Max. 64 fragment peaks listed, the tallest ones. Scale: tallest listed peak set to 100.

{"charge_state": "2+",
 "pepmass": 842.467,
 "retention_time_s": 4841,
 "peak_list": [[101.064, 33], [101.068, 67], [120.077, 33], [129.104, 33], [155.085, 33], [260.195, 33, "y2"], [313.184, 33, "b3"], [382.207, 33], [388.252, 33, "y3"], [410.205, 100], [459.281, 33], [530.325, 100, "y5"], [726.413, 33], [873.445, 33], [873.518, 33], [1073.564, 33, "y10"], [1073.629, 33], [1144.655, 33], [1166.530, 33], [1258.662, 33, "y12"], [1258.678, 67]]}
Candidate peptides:
1. IAQLNASIDEVAAQLK (90%)
Modifications: none
Matched intensity: 30%
Bond coverage: 6 of 15
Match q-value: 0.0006
Source protein: Uncharacterized protein (CHLRE_06g278195v5, A8J906)
Protein positions: 102-117
Organism: Chlamydomonas reinhardtii
Residues the ladder does not order: I1-Q3, N5-A6, S7-V11, L15-K16

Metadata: Sample organism: Chlamydomonas reinhardtii. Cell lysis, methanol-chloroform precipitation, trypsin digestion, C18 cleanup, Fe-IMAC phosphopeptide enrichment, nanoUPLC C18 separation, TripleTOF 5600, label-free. Proteins were cut into peptides with trypsin. The peptides were measured on TripleTOF 5600.